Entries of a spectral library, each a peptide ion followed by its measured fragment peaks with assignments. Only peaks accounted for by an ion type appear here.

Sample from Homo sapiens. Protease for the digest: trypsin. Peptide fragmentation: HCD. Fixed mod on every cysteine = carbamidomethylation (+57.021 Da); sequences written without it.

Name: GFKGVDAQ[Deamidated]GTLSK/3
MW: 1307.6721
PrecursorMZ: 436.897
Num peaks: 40
120.081 49 imm(F)
129.102 100 y1-H2O
130.086 12 y1-NH3
131.081 6 internal GT-CO
141.065 5 internal GT-H2O
147.113 19 y1
157.097 7 internal GV
159.076 33 internal GT
177.102 54 a2
187.071 17 internal DA
187.144 11 internal TL-CO
201.123 8 internal LS
205.096 7 b2
215.138 7 internal TL
216.134 11 y2-H2O
234.144 51 y2
244.148 12 y5-H2O 2+
285.190 9 internal KGV
288.118 5 internal Q[Deamidated]GT
302.657 12 b6 2+
309.160 13 y6-NH3 2+
317.673 35 y6 2+
333.192 6 b3
347.228 29 y3
372.201 6 b4-H2O
390.212 14 b4
400.219 21 internal KGVD
448.274 17 y4
461.287 15 a5
487.290 9 y5-H2O
489.281 37 b5
505.297 64 y5
543.791 5 y11-H2O 2+
552.799 17 y11 2+
586.296 5 b6-H2O
604.308 43 b6
616.328 28 y6-H2O
634.340 74 y6
675.344 11 b7
705.376 24 y7
Confidence: 99%